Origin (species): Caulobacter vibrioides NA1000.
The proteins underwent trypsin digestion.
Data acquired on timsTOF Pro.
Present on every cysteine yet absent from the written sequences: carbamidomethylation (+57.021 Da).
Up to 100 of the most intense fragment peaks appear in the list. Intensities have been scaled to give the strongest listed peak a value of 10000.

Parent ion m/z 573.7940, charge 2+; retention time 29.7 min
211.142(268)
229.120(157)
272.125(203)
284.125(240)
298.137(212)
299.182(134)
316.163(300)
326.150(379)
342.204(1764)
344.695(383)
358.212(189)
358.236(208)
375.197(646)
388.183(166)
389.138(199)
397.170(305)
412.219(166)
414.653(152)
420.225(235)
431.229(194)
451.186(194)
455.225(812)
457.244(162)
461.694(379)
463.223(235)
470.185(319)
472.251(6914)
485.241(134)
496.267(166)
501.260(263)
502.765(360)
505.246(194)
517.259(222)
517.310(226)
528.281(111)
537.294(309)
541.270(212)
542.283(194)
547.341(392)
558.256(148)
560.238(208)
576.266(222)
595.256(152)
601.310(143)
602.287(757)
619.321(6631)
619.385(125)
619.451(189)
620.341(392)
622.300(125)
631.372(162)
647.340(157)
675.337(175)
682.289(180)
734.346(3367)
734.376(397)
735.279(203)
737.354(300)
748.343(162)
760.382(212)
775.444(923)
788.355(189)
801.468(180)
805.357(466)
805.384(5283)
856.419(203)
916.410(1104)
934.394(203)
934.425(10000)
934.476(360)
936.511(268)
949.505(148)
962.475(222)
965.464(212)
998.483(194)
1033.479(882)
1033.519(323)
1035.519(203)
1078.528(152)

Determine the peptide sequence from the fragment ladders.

The precursor, m/z 573.7940 with charge state 2+, has neutral mass 1145.573 Da.

From a start of water plus a proton (19.018), the y ions read from the C-terminal end:
y? 375.197: +356.179 = a gap, left open
y? 472.251: +97.054 = P
y? 619.321: +147.070 = F
y? 734.346: +115.025 = D
y? 805.384: +71.038 = A
y? 934.425: +129.041 = E
y? 1033.479: +99.054 = V
Mass difference, last y ion to MH+: 113.10 = L/I

b ions: N-terminus first, starting mass one proton (1.007):
b? 342.204: +341.197 = a gap, left open
b? 675.337: +333.133 = maybe F + W, or M(+15.99) + W; order not shown

So far the sequence reads LVEADFP(356.179 Da), with masses in place of the unread parts. Any L could be I.

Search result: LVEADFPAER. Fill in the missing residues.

356.179 Da is AER, whose residues add up to 356.181.
Peptide mass: 1145.572 Da (calculated).

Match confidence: 0.99
Assignments:
229.120	internal VE
316.163	internal FPA
342.204	b3
375.197	y3
455.225	y4-NH3
472.251	y4
517.259	y9++
601.310	y5-H2O
602.287	y5-NH3
619.321	y5
647.340	a6
675.337	b6
734.346	y6
788.355	y7-NH3
805.384	y7
916.410	y8-H2O
934.425	y8
1033.479	y9